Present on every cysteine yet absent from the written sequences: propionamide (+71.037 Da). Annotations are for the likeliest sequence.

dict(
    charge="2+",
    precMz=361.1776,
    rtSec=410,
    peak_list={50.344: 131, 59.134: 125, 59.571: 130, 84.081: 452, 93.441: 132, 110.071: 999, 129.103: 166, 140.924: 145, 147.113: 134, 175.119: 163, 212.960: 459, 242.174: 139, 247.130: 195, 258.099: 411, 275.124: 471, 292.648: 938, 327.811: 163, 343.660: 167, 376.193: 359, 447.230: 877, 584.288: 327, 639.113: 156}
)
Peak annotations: y1+ at 175.12, y4+ at 376.19, y5+ at 447.23, y6+ at 584.29, y6++ at 292.65, b2+ at 275.12, a2+ at 247.13, immonium H at 110.07
Proposed peptide: HHAGSGR
Probability correct: 98%
Runners-up: none close
Modifications: none | Elemental formula: C28H44N14O9 | Theoretical neutral mass: 720.3416 Da | Matched intensity: 60% | Bonds covered: 4 of 6 | From protein: Galactose mutarotase (GALM, Q5EA79) | Residues: 261-267 | Protein's organism: Bos taurus | Cleavage: one end was not made by the enzyme | Order taken from the database: G4-G6

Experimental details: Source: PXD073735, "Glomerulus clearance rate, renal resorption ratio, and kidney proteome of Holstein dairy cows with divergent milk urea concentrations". Source organism: Bos taurus. Sample conditions: strain: German Holstein; material: kidney cortex and medulla; medium: total mixed ration, 15% crude protein. Protease: trypsin. Data acquired on Q Exactive HF.